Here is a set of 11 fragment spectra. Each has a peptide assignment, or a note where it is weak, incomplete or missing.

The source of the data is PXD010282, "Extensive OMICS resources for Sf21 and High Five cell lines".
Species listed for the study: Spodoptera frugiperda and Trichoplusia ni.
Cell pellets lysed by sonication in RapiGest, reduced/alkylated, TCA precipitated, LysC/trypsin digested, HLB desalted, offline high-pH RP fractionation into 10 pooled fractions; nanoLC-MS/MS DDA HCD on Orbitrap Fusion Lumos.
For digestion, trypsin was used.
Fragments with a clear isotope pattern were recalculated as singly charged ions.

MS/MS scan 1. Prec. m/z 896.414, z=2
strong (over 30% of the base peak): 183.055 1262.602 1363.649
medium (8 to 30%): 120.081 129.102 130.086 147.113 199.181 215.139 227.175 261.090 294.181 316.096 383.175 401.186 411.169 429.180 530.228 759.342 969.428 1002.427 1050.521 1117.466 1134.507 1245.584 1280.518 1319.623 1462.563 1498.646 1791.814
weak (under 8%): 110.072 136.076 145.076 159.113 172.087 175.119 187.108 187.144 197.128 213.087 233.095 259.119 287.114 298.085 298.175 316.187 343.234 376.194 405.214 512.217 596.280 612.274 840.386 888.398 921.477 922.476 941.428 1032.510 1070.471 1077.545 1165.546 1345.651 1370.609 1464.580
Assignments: 120.081 [immonium F]; 129.102 [y1-H2O]; 130.086 [y1-NH3]; 147.113 [y1]; 187.144 [internal-TI-CO]; 197.128 [internal-TI-H2O]; 213.087 [internal-PD]; 215.139 [internal-TI]; 294.181 [y2]; 298.085 [b3-H2O]; 298.175 [internal-TIT-H2O]; 316.096 [b3]; 316.187 [internal-TIT]; 401.186 [a4]; 405.214 [y3-H2O]; 411.169 [b4-H2O]; 429.180 [b4]; 512.217 [b5-H2O]; 530.228 [b5]; 612.274 [b11-NH3^2]; 921.477 [y7]; 922.476 [y7 isotope]; 1032.510 [y8-H2O]; 1050.521 [y8]; 1165.546 [y9]; 1245.584 [y10-NH3]; 1262.602 [y10]; 1363.649 [y11]; 1498.646 [b13]; 1791.814 [precursor]
Top hit: C[+39.9949]ATITPDENRVEEFK (prob. 70%)

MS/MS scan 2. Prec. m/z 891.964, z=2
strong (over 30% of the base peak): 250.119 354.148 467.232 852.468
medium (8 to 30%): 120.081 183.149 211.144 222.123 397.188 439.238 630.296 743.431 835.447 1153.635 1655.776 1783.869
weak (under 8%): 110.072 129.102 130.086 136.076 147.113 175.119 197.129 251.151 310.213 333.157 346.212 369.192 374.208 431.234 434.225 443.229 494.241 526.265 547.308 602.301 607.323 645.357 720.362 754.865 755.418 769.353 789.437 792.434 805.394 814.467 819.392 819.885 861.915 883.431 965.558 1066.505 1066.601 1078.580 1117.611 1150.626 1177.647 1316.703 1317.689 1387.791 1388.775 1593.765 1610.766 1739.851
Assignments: 136.076 [immonium Y]; 175.119 [y1]; 183.149 [internal-IP-CO]; 211.144 [internal-IP]; 354.148 [b3]; 374.208 [internal-PLY]; 431.234 [y3]; 439.238 [a4]; 467.232 [b4]; 602.301 [a5]; 630.296 [b5]; 755.418 [y6]; 835.447 [y7-NH3]; 852.468 [y7]; 965.558 [y8]; 1066.601 [y9]; 1153.635 [y10]; 1316.703 [y11]
Top hit: C[+39.9949]IPLYSTLPPNLQQR (prob. 70%)

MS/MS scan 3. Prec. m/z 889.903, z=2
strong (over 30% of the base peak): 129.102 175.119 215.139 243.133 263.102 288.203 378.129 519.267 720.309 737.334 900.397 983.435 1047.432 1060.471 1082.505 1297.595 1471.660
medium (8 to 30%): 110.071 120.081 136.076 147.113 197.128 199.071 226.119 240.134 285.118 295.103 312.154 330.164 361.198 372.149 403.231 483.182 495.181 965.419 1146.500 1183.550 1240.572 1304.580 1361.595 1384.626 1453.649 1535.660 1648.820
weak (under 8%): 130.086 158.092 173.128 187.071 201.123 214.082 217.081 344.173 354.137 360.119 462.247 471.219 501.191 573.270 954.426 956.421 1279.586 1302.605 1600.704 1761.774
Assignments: 120.081 [immonium F]; 158.092 [y1-NH3]; 175.119 [y1]; 263.102 [b2]; 288.203 [y2]; 360.119 [b3-H2O]; 378.129 [b3]; 403.231 [y3]; 1060.471 [y9]; 1302.605 [y11]
Top hit: [+27.9949]-SFDVNKPGC[+57.0215]EVDDLR (prob. 65%); else S[+27.9949]FDVNKPGC[+57.0215]EVDDLR (prob. 20%)

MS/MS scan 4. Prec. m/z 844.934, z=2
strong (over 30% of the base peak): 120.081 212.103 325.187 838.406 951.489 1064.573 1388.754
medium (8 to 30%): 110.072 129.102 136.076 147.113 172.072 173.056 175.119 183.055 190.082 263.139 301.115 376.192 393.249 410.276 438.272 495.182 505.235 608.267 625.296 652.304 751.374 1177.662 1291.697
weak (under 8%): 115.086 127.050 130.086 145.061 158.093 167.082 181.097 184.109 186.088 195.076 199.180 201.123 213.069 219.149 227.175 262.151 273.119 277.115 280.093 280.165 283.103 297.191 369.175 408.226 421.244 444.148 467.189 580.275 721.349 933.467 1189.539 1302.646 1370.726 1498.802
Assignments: 120.081 [immonium F]; 145.061 [a2]; 158.093 [y1-NH3]; 173.056 [b2]; 175.119 [y1]; 184.109 [internal-PN-CO]; 186.088 [internal-GQ]; 199.180 [internal-LL-CO]; 201.123 [internal-LS]; 212.103 [internal-PN]; 227.175 [internal-LL]; 262.151 [y2]; 273.119 [a3]; 283.103 [b3-H2O]; 301.115 [b3]; 325.187 [internal-PNL]; 376.192 [y3]; 438.272 [internal-PNLL]; 495.182 [b5-NH3]; 505.235 [y4]; 608.267 [b6-NH3]; 625.296 [b6]; 652.304 [y5]; 721.349 [b7-NH3]; 751.374 [y6]; 838.406 [y7]; 951.489 [y8]; 1064.573 [y9]; 1177.662 [y10]; 1291.697 [y11]; 1388.754 [y12]; 1498.802 [y13-H2O]
Top hit: N[+0.9840]GQPNLLLSVFENSR (prob. 80%)

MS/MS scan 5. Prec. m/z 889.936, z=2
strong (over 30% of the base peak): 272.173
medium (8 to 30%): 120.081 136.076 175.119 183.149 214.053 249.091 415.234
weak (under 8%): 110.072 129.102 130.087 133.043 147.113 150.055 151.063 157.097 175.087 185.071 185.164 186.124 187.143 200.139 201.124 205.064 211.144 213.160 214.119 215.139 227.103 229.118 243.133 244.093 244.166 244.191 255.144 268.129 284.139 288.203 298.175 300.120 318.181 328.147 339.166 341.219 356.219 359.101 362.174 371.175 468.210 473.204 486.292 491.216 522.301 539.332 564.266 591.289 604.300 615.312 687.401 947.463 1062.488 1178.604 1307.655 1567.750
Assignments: 120.081 [immonium F]; 175.119 [y1]; 201.124 [internal-IN[+0.9840]-CO]; 215.139 [internal-LE-CO]; 229.118 [internal-IN[+0.9840]]; 243.133 [internal-LE]; 244.093 [internal-N[+0.9840]Q]; 249.091 [b2]; 255.144 [y2-NH3]; 272.173 [y2]; 298.175 [b3-CH4SO]; 356.219 [internal-LEL]; 362.174 [b3]; 473.204 [b4-H2O]; 491.216 [b4]; 591.289 [y5]; 604.300 [b5]; 947.463 [y8]; 1062.488 [y9]
Top hit: TM[+15.9949]LELIN[+0.9840]QLDGFDPR (prob. 99%)
Calculated monoisotopic mass: 1777.8557 Da
Order taken from the database: T1-M2, Q8-D10, G11-D13

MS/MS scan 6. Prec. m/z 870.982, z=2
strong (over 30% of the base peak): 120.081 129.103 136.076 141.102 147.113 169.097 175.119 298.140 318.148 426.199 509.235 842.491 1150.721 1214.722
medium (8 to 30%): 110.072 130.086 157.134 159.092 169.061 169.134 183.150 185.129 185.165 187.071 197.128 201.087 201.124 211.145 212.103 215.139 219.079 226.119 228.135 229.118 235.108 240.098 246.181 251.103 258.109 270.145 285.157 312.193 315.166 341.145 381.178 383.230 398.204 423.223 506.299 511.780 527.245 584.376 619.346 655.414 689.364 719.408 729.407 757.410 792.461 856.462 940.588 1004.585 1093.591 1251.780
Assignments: 129.103 [y1-H2O]; 130.086 [y1-NH3]; 141.102 [a2]; 147.113 [y1]; 169.097 [b2]; 246.181 [y2]; 270.145 [a3]; 298.140 [b3]; 312.193 [internal-TPL]; 383.230 [internal-PLTA]; 398.204 [a4]; 426.199 [b4]; 509.235 [b5-H2O]; 527.245 [b5]; 584.376 [y6-CH4SO]; 655.414 [y7-CH4SO]; 719.408 [y7]; 940.588 [y10-CH4SO]; 1004.585 [y10]; 1093.591 [b11]; 1150.721 [y12-CH4SO]; 1214.722 [y12]
Top hit: PAEQTPLTALAM[+15.9949]AALVK (prob. 99%)
Calculated monoisotopic mass: 1739.9492 Da
Order taken from the database: P1-A2, P6-L7, T8-L10, M12-L15

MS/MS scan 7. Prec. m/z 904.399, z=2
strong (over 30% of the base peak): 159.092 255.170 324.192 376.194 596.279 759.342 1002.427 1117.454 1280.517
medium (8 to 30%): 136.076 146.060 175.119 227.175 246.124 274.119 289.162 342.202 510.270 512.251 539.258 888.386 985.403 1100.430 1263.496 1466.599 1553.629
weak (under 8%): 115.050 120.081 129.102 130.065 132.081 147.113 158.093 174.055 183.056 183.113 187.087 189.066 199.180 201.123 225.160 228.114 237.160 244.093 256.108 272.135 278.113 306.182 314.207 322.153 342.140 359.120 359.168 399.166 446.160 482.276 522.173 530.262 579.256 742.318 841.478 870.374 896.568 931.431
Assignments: 136.076 [immonium Y]; 158.093 [y1-NH3]; 159.092 [immonium W]; 175.119 [y1]; 183.113 [internal-IS-H2O]; 201.123 [internal-IS]; 227.175 [a2]; 237.160 [b2-H2O]; 244.093 [internal-NE]; 246.124 [internal-SW-CO]; 255.170 [b2]; 256.108 [internal-SW-H2O]; 272.135 [y2-NH3]; 274.119 [internal-SW]; 289.162 [y2]; 314.207 [a3]; 324.192 [b3-H2O]; 342.202 [b3]; 359.120 [internal-DNE]; 359.168 [y3-NH3]; 376.194 [y3]; 510.270 [b4-H2O]; 539.258 [y4]; 579.256 [y5-NH3]; 596.279 [y5]; 742.318 [y6-NH3]; 759.342 [y6]; 870.374 [y7-H2O]; 888.386 [y7]; 985.403 [y8-NH3]; 1002.427 [y8]; 1100.430 [y9-NH3]; 1117.454 [y9]; 1263.496 [y10-NH3]; 1280.517 [y10]; 1466.599 [y11]; 1553.629 [y12]
Top hit: [+27.9949]-LISWYDNEYGYSNR (prob. 90%)
Calculated monoisotopic mass: 1806.7849 Da
Order taken from the database: L1-I2

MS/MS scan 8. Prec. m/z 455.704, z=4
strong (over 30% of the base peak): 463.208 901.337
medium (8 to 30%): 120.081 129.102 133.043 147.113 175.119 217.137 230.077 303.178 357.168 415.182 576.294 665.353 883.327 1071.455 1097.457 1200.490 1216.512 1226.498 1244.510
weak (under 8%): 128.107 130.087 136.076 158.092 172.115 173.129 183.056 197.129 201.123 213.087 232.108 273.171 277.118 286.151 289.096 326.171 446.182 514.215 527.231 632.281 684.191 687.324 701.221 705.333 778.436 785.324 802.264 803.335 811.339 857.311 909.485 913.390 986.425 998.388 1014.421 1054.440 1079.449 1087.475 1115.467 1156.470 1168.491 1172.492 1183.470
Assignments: 120.081 [immonium F]; 133.043 [immonium C(cam)]; 158.092 [y1-NH3]; 173.129 [a2]; 175.119 [y1]; 201.123 [b2]; 232.108 [y3^2]; 286.151 [y2-NH3]; 289.096 [internal-C[+57.0215]Q]; 303.178 [y2]; 446.182 [y3-NH3]; 463.208 [y3]; 576.294 [y4]; 687.324 [y5-H2O]; 705.333 [y5]; 883.327 [b9-H2O]; 901.337 [b9]; 986.425 [a10]; 1014.421 [b10]; 1087.475 [a11]; 1097.457 [b11-H2O]; 1115.467 [b11]; 1183.470 [y10-NH3]; 1200.490 [y10]; 1216.512 [a12]; 1226.498 [b12-H2O]; 1244.510 [b12]
Top hit: VTQGFSGADLTEIC[+57.0215]QR + a calcium ion in place of two protons (+37.947 Da) (site open) (prob. 90%)

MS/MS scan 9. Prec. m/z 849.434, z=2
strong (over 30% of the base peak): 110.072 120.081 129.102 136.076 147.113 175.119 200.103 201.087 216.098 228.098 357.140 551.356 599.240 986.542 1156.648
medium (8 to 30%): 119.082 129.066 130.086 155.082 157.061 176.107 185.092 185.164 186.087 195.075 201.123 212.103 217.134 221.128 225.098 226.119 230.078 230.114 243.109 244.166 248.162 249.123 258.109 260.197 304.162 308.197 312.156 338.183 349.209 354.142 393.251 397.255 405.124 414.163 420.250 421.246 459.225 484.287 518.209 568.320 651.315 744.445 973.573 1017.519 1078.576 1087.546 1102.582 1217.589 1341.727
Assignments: 110.072 [immonium H]; 120.081 [immonium F]; 129.066 [a2]; 129.102 [y1-H2O]; 130.086 [y1-NH3]; 147.113 [y1]; 157.061 [b2]; 186.087 [internal-GQ]; 200.103 [a3]; 201.087 [internal-AE]; 201.123 [internal-LS]; 225.098 [internal-SH]; 228.098 [b3]; 243.109 [internal-GQG]; 258.109 [internal-AEG]; 260.197 [y2]; 338.183 [internal-LSH]; 357.140 [b4]; 397.255 [y3]; 414.163 [b5]; 484.287 [y4]; 599.240 [b7]; 744.445 [y6]; 986.542 [y9]; 1156.648 [y11]; 1341.727 [y13]
Top hit: [+27.9949]-GAAEGQGLGNAFLSHIK (prob. 90%)
Calculated monoisotopic mass: 1696.8533 Da
Order taken from the database: G1-A2, G9-A11, F12-L13

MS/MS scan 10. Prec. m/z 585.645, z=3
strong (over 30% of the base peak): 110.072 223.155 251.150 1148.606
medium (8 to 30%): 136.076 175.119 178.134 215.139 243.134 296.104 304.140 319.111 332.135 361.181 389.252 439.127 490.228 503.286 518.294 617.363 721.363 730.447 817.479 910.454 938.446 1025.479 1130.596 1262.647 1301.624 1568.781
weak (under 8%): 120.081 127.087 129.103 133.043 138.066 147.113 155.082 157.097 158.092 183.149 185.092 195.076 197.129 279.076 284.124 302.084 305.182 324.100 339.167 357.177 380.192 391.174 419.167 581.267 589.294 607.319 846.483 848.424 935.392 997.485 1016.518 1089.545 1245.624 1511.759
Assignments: 110.072 [immonium H]; 158.092 [y1-NH3]; 175.119 [y1]; 195.076 [internal-PD[-18.0106]]; 197.129 [internal-TL-H2O]; 215.139 [internal-TL]; 223.155 [a2]; 243.134 [internal-LE]; 251.150 [b2]; 332.135 [internal-PD[-18.0106]H]; 339.167 [internal-EIN-H2O]; 357.177 [internal-EIN]; 380.192 [b3]; 389.252 [y3]; 419.167 [internal-PD[-18.0106]HS]; 518.294 [y4]; 607.319 [b5]; 617.363 [y5]; 730.447 [y6]; 817.479 [y7]; 910.454 [a8]; 938.446 [b8]; 997.485 [a9]; 1025.479 [b9]; 1130.596 [y10-H2O]; 1148.606 [y10]; 1245.624 [y11-NH3]; 1262.647 [y11]
Top hit: HLEINPD[-18.0106]HSIVETLR (prob. 85%)
Calculated monoisotopic mass: 1753.9111 Da
Order taken from the database: H1-L2, P6-H8, T13-L14

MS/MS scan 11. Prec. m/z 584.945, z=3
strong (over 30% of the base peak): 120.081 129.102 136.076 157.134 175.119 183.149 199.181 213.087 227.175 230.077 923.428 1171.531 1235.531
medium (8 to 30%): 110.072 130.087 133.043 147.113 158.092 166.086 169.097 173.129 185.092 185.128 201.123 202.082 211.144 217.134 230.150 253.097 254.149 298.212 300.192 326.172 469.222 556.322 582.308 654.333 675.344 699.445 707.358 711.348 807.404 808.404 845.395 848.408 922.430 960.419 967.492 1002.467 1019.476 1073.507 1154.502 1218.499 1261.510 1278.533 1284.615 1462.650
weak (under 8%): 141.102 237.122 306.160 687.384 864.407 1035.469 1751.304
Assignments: 110.072 [immonium H]; 133.043 [immonium C(cam)]; 136.076 [immonium Y]; 158.092 [y1-NH3]; 175.119 [y1]; 199.181 [a2]; 227.175 [b2]; 298.212 [b3]; 306.160 [y2]; 469.222 [y3]; 582.308 [y4]; 711.348 [y5]; 848.408 [y6]; 1019.476 [y8]; 1154.502 [b10-NH3]; 1171.531 [b10]; 1284.615 [b11]
Top hit: ILALC[+57.0215]M[+31.9898]GNHELYMR (prob. 90%)
Calculated monoisotopic mass: 1751.8157 Da
Order taken from the database: L4-M6, G7-N8